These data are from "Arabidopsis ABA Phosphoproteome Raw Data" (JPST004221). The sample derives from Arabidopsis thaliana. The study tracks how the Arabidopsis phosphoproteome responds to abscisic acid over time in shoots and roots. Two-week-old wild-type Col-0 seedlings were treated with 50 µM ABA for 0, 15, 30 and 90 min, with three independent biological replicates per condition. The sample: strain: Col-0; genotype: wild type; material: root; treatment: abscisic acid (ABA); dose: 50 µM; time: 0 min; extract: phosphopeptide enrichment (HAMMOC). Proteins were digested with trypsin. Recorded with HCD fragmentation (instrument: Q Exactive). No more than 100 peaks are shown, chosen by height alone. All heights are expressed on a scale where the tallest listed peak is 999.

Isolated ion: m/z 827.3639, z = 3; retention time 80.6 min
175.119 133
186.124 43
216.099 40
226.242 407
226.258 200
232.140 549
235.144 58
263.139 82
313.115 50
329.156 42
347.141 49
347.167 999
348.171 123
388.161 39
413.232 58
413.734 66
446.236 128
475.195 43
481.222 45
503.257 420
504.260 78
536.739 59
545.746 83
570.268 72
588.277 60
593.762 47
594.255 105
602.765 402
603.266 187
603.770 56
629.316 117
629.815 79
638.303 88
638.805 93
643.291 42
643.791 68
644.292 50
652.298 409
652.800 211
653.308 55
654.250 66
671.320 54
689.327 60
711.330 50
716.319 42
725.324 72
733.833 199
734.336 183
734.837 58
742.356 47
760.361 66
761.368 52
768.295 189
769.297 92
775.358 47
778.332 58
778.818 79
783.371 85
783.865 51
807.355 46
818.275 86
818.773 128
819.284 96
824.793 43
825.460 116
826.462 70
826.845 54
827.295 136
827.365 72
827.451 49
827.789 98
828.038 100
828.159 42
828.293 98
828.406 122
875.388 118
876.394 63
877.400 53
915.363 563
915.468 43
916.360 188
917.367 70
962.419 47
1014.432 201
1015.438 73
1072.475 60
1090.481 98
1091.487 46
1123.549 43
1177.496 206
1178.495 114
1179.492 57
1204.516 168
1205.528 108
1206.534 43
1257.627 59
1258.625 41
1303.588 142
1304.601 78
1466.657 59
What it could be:
#1 SYHSITADSQNVYVFGGC[+47.9847]GVDGR - 0.90
Calculated mass: 2479.0710 Da
Error: -0.5 ppm
Share of listed intensity explained: 74%
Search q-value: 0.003
Measured neutral mass: 2479.070 Da
Stretches of unproven order: S1-H3
Fragment assignments: 347.167 is y3; 915.363 is y9; 232.140 is y2; 503.257 is y5; 652.298 is b12²⁺; 602.765 is b11²⁺; 652.800 is b12²⁺ iso1; 1177.496 is y11; 1014.432 is y10; 733.833 is b13²⁺; 768.295 is y8; 916.360 is y9 iso1; 603.266 is b11²⁺ iso1; 734.336 is b13²⁺ iso1; 1204.516 is b11; 1303.588 is b12; 175.119 is y1; 446.236 is y4; 348.171 is y3 iso1; 875.388 is b8; 1178.495 is y11 iso1; 1205.528 is b11 iso1; 594.255 is b11-NH3²⁺; 1090.481 is b10; 769.297 is y8 iso1; 783.371 is b14²⁺; 545.746 is b10²⁺; 263.139 is VY internal; 504.260 is y5 iso1; 1304.601 is b12 iso1; 1015.438 is y10 iso1; 570.268 is b5-H2O; 827.365 is parent³⁺; 725.324 is b13-NH3²⁺; 917.367 is y9 iso2; 643.791 is b12-NH3²⁺; 654.250 is y6; 760.361 is b7; 876.394 is b8 iso1; 1072.475 is b10-H2O; 588.277 is b5; 689.327 is b6; 1466.657 is b13; 536.739 is b10-H2O²⁺; 235.144 is VY-CO internal; 734.837 is b13²⁺ iso2; 1179.492 is y11 iso2; 603.770 is b11²⁺ iso2; 653.308 is b12²⁺ iso2; 671.320 is b6-H2O; 877.400 is b8 iso2; 761.368 is b7 iso1; 783.865 is b14²⁺ iso1; 644.292 is b12-NH3²⁺ iso1; 742.356 is b7-H2O; 962.419 is b9; 593.762 is b11-H2O²⁺; 1091.487 is b10 iso1; 1206.534 is b11 iso2; 475.195 is b4; 643.291 is b12-H2O²⁺; 329.156 is y3-H2O; 216.099 is SQ internal; 388.161 is b3